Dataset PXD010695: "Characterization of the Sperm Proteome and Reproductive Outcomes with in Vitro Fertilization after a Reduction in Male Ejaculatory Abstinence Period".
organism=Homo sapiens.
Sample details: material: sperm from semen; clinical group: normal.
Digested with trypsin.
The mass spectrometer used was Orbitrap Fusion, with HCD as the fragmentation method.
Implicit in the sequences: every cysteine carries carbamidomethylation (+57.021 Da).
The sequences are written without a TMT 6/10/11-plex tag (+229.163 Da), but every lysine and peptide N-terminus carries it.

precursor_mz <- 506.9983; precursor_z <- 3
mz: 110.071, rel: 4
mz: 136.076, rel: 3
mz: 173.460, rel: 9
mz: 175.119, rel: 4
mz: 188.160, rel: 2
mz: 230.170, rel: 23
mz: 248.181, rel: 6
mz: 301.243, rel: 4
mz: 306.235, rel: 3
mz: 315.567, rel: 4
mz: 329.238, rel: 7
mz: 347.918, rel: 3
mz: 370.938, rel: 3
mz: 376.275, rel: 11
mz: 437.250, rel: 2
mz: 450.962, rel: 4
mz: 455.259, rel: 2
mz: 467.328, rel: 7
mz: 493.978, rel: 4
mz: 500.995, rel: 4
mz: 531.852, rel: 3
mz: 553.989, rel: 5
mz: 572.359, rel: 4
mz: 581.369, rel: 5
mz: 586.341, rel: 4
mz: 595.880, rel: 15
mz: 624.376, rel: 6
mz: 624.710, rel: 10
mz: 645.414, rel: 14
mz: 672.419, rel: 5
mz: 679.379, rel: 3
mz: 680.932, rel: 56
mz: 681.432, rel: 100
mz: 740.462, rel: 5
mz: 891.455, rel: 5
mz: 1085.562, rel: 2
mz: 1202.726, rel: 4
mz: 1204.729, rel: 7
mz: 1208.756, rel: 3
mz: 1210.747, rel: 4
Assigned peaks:
* 376.28 = y1
* 467.33 = y4^2+
* 531.85 = y5^2+
* 595.88 = y6^2+
* 329.24 = b1
* 586.34 = b3
* 572.36 = b6^2+
* 301.24 = a1
* 501.00 = precursor-18^3+
* 230.17 = intact tag
Sequences that fit:
#1 VQESLKK	very strong
PTMs: only the fixed ones; Molecular formula: C60[13C]12H126N13[15N]3O18; Precursor error: -1.2 ppm; Explained intensity: 22%; Order not fixed by the main ion series: S4-K6